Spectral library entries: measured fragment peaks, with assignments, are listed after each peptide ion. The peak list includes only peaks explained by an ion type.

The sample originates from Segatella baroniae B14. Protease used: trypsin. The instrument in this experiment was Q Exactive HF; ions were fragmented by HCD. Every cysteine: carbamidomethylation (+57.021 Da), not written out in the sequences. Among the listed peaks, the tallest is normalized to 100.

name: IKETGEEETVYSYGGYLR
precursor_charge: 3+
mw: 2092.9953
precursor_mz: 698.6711
masses: [175.119, 223.107, 251.102, 271.176, 278.113, 500.232, 508.288, 565.309, 658.341, 728.373, 787.382, 815.404, 916.426, 960.454, 978.466, 999.461, 1017.472, 1077.535, 1098.532, 1116.541]
heights: [12, 16, 7, 4, 5, 6, 16, 93, 7, 63, 8, 98, 11, 8, 100, 24, 21, 11, 9, 19]
assignment: ["y(1)", "internal YS-CO", "internal YS", "y(2)-NH3", "internal YGG", "b(9)-H2O++", "y(4)", "y(5)", "b(6)", "y(6)", "b(7)", "y(7)", "b(8)", "b(17)++", "y(8)", "b(9)-H2O", "b(9)", "y(9)", "b(10)-H2O", "b(10)"]
Confidence: 0.99

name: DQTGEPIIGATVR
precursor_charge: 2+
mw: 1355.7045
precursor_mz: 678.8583
masses: [159.077, 175.119, 183.149, 187.071, 211.144, 226.082, 227.066, 244.092, 270.108, 288.118, 327.129, 328.113, 345.140, 375.234, 384.151, 385.132, 402.162, 413.760, 503.292, 513.193, 514.183, 531.204, 616.377, 729.460, 809.491, 826.513, 955.555, 1012.578, 1113.625]
heights: [5, 5, 4, 4, 3, 4, 8, 29, 2, 7, 3, 4, 7, 3, 6, 3, 3, 7, 18, 5, 3, 4, 14, 3, 2, 100, 6, 21, 21]
assignment: ["internal TG", "y(1)", "internal PI-CO", "internal GE", "internal PI", "b(2)-H2O", "b(2)-NH3", "b(2)", "internal TGE-H2O", "internal TGE", "b(3)-H2O", "b(3)-NH3", "b(3)", "y(3)", "b(4)-H2O", "b(4)-NH3", "b(4)", "y(8)++", "y(5)", "b(5)-H2O", "b(5)-NH3", "b(5)", "y(6)", "y(7)", "y(8)-NH3", "y(8)", "y(9)", "y(10)", "y(11)"]
Confidence: 0.99

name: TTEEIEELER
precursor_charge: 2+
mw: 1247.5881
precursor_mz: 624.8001
masses: [102.055, 175.107, 175.119, 185.092, 203.103, 231.098, 241.082, 259.093, 304.162, 314.135, 332.146, 360.141, 417.246, 443.178, 461.187, 546.289, 657.322, 675.333, 788.416, 899.448, 917.460, 1028.493, 1046.503]
heights: [16, 53, 16, 56, 51, 20, 11, 24, 14, 28, 10, 11, 24, 10, 19, 42, 11, 100, 75, 14, 69, 15, 93]
assignment: ["immonium E", "a(2)", "y(1)", "b(2)-H2O", "b(2)", "internal TE", "internal EE-H2O", "internal EE", "y(2)", "b(3)-H2O", "b(3)", "internal TEE", "y(3)", "b(4)-H2O", "b(4)", "y(4)", "y(5)-H2O", "y(5)", "y(6)", "y(7)-H2O", "y(7)", "y(8)-H2O", "y(8)"]
Confidence: 0.99

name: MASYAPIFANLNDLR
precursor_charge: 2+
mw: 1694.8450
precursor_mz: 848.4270
masses: [120.081, 136.076, 175.089, 175.118, 183.149, 203.084, 211.144, 223.107, 251.102, 272.106, 288.203, 290.116, 304.128, 322.139, 393.175, 435.169, 506.204, 517.274, 586.824, 744.401, 815.437, 962.503, 1075.592, 1155.619, 1172.641, 1243.679, 1406.742, 1493.777]
heights: [4, 11, 4, 3, 7, 7, 4, 4, 4, 8, 16, 7, 8, 10, 8, 5, 3, 3, 5, 6, 11, 22, 5, 4, 100, 16, 3, 3]
assignment: ["immonium F", "immonium Y", "a(2)", "y(1)", "internal PI-CO", "b(2)", "internal PI", "internal SY-CO", "internal SY", "b(3)-H2O", "y(2)", "b(3)", "internal ASY-H2O", "internal ASY", "internal ASYA", "b(4)-H2O", "b(5)-H2O", "y(4)", "y(10)++", "y(6)", "y(7)", "y(8)", "y(9)", "y(10)-NH3", "y(10)", "y(11)", "y(12)", "y(13)"]
Confidence: 0.99

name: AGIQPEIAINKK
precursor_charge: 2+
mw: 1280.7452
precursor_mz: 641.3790
masses: [101.071, 129.102, 143.118, 147.113, 171.113, 227.101, 242.150, 299.171, 370.213, 389.252, 411.224, 456.779, 502.335, 511.803, 512.299, 524.309, 573.372, 686.457, 815.498, 895.528, 912.551, 1023.586]
heights: [21, 9, 5, 5, 9, 5, 42, 7, 23, 14, 10, 8, 9, 20, 26, 6, 12, 9, 5, 7, 100, 11]
assignment: ["a(2)", "y(1)-H2O", "internal GI-CO", "y(1)", "internal GI", "internal PE", "b(3)", "internal GIQ", "b(4)", "y(3)", "internal PEIA", "y(8)++", "y(4)", "y(9)-H2O++", "y(9)-NH3++", "internal PEIAI", "y(5)", "y(6)", "y(7)", "y(8)-NH3", "y(8)", "y(9)-NH3"]
Confidence: 0.99